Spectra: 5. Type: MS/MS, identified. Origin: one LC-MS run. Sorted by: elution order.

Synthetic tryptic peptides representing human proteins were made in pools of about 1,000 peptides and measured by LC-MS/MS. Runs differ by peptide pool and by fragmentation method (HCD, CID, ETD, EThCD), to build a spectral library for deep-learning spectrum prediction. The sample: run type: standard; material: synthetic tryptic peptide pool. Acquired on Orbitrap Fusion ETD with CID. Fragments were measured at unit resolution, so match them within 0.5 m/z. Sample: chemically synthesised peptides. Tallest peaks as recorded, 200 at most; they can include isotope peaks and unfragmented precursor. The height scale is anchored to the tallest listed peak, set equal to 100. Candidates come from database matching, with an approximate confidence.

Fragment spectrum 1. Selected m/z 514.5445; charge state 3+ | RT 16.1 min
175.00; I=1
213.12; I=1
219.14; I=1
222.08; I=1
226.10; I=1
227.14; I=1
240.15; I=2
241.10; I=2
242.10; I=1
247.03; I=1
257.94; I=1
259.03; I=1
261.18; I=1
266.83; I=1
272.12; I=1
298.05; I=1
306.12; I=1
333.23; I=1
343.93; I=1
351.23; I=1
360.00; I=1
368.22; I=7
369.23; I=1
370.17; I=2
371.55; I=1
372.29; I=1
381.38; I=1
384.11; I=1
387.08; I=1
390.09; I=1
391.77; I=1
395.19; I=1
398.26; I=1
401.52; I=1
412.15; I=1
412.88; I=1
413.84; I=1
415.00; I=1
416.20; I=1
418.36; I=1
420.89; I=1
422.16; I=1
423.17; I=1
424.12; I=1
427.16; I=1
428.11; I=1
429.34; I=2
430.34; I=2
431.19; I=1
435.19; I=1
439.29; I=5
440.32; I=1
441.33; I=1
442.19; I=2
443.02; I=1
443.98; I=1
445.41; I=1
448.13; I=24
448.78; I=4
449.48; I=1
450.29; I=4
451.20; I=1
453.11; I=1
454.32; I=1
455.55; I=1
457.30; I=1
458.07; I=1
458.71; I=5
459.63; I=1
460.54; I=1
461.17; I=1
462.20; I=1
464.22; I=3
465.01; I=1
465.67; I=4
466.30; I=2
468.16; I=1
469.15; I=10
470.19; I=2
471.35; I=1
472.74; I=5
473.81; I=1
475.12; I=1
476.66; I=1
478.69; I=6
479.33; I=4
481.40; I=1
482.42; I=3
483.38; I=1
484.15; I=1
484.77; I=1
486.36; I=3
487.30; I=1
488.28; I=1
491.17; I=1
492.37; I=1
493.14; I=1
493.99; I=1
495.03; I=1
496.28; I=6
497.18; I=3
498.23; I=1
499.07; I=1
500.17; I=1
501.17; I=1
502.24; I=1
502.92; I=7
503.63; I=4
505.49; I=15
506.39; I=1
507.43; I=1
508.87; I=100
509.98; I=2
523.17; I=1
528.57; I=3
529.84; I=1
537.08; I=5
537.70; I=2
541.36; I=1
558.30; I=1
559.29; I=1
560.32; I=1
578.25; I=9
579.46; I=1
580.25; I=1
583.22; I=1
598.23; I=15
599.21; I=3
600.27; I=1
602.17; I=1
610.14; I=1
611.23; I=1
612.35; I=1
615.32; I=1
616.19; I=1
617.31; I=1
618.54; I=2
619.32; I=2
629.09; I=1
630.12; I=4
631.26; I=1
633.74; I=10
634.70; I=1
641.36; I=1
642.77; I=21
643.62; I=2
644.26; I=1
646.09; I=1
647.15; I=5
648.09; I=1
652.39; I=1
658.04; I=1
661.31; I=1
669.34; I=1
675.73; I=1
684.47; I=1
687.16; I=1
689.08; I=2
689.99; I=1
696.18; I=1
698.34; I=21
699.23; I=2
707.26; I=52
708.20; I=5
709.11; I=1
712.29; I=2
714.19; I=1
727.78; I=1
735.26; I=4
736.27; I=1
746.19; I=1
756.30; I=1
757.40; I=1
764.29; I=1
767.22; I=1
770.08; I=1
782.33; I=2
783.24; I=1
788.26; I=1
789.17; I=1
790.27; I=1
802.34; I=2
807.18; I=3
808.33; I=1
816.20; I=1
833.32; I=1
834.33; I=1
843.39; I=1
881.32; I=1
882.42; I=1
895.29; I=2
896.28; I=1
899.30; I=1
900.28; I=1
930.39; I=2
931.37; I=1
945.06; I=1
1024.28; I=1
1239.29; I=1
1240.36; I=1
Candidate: KEEMEC[+57.0215]HEYMR
Estimated confidence: 99%
Precursor error: +0.5 ppm
Fragment matches: 241.10 is b2-NH3 | 368.22 is y5 2+ | 439.29 is y6-H2O 2+ | 448.13 is y6 2+ | 469.15 is y3 | 470.19 is y3 isotope | 472.74 is b7 2+ | 503.63 is y7-H2O 2+ | 508.87 is precursor-H2O 3+ | 537.08 is b8 2+ | 578.25 is y8 2+ | 598.23 is y4 | 599.21 is y4 isotope | 633.74 is y9-H2O 2+ | 642.77 is y9 2+ | 647.15 is b5 | 648.09 is b5 isotope | 698.34 is y10-H2O 2+ | 707.26 is y10 2+ | 735.26 is y5 | 736.27 is y5 isotope | 807.18 is b6 | 808.33 is b6 isotope

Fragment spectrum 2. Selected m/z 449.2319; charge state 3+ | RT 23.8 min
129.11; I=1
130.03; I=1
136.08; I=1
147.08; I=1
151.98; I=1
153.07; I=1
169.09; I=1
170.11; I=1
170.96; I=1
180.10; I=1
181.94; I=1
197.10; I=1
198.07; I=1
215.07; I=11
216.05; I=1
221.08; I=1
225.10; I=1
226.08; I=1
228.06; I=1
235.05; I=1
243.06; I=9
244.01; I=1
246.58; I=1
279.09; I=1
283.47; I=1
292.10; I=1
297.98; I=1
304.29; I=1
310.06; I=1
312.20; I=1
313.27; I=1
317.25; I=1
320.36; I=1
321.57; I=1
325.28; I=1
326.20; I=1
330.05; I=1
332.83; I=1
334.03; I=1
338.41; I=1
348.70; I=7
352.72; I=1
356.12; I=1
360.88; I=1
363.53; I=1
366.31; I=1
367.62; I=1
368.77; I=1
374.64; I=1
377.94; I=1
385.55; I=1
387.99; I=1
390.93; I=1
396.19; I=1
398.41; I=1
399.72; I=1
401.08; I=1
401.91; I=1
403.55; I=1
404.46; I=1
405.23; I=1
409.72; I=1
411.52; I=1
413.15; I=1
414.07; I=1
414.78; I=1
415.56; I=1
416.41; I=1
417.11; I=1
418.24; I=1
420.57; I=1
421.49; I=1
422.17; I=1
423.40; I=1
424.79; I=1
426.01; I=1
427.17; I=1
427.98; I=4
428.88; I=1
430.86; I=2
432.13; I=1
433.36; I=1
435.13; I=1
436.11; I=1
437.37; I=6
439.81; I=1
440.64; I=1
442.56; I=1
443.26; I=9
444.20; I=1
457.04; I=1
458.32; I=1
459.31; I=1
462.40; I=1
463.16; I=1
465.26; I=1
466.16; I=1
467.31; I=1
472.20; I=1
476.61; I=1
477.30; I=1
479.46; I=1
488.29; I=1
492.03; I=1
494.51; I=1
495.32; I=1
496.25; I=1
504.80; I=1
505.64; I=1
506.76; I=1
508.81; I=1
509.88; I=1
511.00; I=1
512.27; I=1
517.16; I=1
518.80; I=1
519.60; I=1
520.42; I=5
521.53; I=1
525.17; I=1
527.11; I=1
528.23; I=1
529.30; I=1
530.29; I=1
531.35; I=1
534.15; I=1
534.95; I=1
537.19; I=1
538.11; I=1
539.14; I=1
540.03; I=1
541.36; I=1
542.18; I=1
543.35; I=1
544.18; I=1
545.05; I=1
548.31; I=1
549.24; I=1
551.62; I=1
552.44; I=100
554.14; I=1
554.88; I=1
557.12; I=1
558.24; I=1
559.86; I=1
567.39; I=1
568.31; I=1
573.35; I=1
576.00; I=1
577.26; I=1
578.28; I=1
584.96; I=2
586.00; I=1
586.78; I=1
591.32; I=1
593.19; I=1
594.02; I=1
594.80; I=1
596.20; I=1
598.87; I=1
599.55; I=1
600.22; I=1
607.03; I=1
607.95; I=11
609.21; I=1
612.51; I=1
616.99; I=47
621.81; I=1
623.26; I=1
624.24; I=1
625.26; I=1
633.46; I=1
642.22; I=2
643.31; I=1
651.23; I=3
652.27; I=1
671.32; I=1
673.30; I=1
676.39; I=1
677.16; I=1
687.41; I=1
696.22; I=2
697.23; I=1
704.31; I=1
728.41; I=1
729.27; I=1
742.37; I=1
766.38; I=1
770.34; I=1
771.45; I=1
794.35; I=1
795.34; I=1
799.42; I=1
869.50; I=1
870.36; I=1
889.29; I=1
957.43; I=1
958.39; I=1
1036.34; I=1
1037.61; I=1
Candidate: LESM[+15.9949]VKNAFYK
Estimated confidence: 90%
Precursor error: -0.7 ppm
Fragment matches: 215.07 is a2 | 243.06 is b2 | 443.26 is precursor-H2O 3+ | 552.44 is y9 2+ | 607.95 is y10-H2O 2+ | 616.99 is y10 2+

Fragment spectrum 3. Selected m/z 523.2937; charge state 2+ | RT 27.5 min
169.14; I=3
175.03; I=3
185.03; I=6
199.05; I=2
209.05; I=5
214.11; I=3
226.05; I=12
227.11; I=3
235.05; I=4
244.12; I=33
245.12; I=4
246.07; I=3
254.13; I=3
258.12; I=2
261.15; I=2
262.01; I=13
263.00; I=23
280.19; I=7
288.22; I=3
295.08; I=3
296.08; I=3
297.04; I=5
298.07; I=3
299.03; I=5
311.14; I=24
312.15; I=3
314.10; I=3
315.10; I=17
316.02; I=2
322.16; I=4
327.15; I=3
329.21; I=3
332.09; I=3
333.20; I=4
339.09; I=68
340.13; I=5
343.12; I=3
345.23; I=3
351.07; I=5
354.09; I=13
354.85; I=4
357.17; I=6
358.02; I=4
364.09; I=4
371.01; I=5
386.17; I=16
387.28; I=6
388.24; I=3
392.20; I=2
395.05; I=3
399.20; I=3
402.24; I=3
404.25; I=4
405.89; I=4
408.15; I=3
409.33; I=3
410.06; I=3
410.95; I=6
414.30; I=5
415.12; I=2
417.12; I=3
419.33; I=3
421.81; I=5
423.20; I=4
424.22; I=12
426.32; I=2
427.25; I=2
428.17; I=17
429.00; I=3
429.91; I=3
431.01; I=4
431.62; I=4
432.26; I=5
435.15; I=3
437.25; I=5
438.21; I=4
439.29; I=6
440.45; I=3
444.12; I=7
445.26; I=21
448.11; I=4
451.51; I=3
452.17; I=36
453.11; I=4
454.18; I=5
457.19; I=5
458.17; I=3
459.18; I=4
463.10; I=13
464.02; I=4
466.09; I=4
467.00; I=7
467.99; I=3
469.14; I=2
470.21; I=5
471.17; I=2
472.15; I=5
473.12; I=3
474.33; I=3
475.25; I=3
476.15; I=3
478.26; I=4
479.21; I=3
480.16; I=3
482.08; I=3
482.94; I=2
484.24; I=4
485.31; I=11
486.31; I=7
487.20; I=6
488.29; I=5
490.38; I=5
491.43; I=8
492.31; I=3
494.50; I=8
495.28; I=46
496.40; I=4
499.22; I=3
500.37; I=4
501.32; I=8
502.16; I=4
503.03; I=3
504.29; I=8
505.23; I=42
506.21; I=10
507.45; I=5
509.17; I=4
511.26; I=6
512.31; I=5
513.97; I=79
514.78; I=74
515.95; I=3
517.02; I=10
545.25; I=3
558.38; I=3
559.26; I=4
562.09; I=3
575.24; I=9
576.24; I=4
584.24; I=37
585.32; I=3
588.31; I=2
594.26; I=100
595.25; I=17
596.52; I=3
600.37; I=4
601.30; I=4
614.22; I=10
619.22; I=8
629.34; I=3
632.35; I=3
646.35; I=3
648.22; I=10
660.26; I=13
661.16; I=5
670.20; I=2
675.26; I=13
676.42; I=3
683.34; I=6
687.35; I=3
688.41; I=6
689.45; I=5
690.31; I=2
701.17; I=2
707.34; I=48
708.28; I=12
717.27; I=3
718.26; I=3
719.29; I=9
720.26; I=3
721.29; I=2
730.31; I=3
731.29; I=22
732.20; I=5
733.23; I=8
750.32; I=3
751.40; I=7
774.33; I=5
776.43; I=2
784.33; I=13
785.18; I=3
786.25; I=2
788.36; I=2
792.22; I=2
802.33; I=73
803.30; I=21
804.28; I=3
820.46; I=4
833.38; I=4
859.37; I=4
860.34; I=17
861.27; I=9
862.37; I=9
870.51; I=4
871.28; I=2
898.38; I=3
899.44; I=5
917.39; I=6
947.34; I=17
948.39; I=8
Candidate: QGEARFLPK
Estimated confidence: 95%
Precursor error: +1.2 ppm
Fragment matches: 226.05 is y2-H2O | 244.12 is y2 | 297.04 is b3-H2O | 315.10 is b3 | 339.09 is y3-H2O | 357.17 is y3 | 386.17 is b4 | 387.28 is b4 isotope | 504.29 is y4 | 513.97 is precursor-H2O 2+ | 660.26 is y5 | 661.16 is y5 isotope | 731.29 is y6 | 732.20 is y6 isotope | 784.33 is b7-H2O | 785.18 is b7-H2O isotope | 802.33 is b7 | 803.30 is b7 isotope | 860.34 is y7 | 861.27 is y7 isotope

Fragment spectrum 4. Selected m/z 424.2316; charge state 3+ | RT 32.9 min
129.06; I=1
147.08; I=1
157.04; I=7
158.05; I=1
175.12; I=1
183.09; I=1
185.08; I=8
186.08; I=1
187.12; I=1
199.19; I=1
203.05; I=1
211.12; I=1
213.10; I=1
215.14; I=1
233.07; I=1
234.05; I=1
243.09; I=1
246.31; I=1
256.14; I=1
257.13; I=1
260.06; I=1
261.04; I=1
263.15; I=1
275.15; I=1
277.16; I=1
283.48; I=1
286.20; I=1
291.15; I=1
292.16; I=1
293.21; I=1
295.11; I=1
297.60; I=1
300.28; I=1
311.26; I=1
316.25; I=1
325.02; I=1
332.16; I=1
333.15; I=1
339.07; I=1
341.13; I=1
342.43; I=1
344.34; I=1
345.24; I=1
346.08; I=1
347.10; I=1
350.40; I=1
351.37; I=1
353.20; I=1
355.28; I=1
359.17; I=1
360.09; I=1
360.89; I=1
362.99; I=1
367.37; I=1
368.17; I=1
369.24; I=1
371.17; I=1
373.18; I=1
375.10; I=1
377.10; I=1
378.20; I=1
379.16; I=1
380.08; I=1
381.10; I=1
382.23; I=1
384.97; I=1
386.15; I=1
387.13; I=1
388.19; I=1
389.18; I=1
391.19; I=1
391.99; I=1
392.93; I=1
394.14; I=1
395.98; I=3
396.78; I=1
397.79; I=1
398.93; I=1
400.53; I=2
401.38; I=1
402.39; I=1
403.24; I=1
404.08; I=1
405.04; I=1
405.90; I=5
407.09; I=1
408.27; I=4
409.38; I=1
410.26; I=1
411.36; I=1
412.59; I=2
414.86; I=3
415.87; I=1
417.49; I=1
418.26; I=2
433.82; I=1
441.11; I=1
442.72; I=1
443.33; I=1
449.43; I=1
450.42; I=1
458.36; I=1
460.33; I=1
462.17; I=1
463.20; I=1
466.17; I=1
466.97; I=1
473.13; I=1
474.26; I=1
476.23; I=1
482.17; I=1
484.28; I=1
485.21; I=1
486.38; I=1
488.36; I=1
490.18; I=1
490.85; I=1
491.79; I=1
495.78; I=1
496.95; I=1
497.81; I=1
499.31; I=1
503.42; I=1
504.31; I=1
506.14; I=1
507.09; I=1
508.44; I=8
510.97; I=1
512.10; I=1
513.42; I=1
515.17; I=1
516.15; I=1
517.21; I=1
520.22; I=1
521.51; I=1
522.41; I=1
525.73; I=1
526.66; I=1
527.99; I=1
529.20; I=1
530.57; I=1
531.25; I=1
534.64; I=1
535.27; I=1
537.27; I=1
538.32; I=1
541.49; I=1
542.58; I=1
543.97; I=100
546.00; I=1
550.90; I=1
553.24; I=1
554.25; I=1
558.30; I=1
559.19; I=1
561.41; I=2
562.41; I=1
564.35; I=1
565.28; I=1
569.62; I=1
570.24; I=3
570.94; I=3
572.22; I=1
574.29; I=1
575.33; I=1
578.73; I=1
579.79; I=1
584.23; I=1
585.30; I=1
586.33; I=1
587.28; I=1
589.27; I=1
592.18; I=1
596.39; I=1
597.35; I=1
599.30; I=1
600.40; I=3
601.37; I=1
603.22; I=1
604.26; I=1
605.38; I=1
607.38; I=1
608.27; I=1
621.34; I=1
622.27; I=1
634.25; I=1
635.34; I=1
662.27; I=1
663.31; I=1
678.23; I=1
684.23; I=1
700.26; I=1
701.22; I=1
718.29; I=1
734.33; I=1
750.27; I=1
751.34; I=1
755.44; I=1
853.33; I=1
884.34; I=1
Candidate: ALAMEALSHLSK
Estimated confidence: 90%
Precursor error: -1.7 ppm
Fragment matches: 157.04 is a2 | 185.08 is b2 | 508.44 is y9 2+ | 543.97 is y10 2+ | 600.40 is y11 2+

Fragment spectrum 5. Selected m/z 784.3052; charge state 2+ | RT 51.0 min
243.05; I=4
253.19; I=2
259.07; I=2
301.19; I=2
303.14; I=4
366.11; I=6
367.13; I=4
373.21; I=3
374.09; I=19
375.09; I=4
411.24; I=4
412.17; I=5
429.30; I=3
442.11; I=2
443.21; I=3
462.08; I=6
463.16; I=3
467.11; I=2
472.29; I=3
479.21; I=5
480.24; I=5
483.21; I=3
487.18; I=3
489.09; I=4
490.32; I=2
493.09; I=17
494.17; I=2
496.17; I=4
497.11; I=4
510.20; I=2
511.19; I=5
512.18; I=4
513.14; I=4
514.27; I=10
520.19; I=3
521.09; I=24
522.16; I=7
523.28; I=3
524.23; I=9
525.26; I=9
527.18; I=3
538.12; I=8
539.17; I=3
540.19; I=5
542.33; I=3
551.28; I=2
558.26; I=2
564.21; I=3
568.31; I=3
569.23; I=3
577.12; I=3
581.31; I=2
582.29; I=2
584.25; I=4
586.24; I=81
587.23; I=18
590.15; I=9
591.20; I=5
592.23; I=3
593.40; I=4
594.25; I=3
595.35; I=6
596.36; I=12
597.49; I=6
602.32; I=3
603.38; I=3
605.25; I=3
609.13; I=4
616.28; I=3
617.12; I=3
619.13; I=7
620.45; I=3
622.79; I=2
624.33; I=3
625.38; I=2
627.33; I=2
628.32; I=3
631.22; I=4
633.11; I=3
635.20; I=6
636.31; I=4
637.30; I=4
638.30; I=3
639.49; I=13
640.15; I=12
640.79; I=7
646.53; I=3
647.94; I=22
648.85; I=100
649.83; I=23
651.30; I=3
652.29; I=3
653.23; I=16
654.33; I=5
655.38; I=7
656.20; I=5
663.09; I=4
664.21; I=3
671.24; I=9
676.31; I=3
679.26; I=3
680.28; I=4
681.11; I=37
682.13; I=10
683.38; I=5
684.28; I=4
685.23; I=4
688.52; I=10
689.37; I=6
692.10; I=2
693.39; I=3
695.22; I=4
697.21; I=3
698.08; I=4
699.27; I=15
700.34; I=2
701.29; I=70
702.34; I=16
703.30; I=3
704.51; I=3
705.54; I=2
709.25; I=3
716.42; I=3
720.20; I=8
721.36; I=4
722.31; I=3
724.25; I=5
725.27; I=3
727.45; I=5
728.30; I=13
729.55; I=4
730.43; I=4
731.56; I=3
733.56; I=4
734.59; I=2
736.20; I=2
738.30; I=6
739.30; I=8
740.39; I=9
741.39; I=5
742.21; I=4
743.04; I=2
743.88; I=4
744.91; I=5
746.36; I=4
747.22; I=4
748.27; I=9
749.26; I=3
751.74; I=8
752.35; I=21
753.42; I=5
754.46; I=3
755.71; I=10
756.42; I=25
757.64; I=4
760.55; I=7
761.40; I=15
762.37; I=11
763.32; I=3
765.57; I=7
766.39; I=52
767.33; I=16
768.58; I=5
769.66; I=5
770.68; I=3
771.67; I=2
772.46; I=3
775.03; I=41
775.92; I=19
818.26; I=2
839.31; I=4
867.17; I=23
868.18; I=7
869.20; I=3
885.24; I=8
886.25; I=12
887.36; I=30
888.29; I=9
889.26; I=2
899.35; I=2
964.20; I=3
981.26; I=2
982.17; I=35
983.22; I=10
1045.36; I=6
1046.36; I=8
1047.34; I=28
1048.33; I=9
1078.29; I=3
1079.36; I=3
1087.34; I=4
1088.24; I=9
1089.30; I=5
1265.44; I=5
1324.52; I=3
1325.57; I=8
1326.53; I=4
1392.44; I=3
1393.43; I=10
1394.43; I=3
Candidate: [-17.0265]-QM[+15.9949]DFC[+57.0215]WDPWQR
Estimated confidence: 99%
Precursor error: -3.9 ppm
Fragment matches: 259.07 is b2 | 303.14 is y2 | 374.09 is b3 | 375.09 is b3 isotope | 489.09 is y3 | 493.09 is a4 | 521.09 is b4 | 522.16 is b4 isotope | 524.23 is y7 2+ | 586.24 is y4 | 587.23 is y4 isotope | 663.09 is b5-H2O | 681.11 is b5 | 682.13 is b5 isotope | 701.29 is y5 | 702.34 is y5 isotope | 775.03 is precursor-H2O 2+ | 867.17 is b6 | 868.18 is b6 isotope | 887.36 is y6 | 888.29 is y6 isotope | 964.20 is b7-H2O | 982.17 is b7 | 983.22 is b7 isotope | 1047.34 is y7 | 1048.33 is y7 isotope | 1079.36 is b8 | 1265.44 is b9 | 1393.43 is b10 | 1394.43 is b10 isotope